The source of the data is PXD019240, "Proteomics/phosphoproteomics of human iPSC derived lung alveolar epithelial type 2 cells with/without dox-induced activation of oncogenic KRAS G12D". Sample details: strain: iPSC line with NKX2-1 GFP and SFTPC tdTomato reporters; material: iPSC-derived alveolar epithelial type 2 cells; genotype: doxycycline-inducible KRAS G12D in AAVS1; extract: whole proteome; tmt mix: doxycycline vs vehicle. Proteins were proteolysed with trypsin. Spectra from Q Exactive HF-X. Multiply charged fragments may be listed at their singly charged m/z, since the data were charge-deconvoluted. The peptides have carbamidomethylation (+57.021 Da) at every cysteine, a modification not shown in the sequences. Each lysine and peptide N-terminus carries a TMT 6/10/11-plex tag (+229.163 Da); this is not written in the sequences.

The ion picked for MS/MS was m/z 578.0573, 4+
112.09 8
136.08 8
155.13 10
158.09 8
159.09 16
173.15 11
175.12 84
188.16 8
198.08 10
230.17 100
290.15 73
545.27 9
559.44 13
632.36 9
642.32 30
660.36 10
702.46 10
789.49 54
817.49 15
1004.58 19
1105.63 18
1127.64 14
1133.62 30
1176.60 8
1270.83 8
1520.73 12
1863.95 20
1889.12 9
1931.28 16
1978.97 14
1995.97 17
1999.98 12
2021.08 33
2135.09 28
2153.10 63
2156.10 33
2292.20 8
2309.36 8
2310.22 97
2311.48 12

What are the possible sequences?
KSDTNEWNKNDDR, probability 99%

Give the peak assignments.
112.09 imm(R-17), 158.09 y1-17, 159.09 imm(W), 175.12 y1, 230.17 tag ion, 290.15 y2, 559.44 a1, 660.36 b7^2, 789.49 b3, 1004.58 b5, 1105.63 a6, 1133.62 b6, 1176.60 y7, 1520.73 y10, 2135.09 b12

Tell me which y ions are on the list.
y1, y2, y7 and y10.

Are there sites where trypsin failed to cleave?
Yes; the enzyme missed 2, after K1 and K9.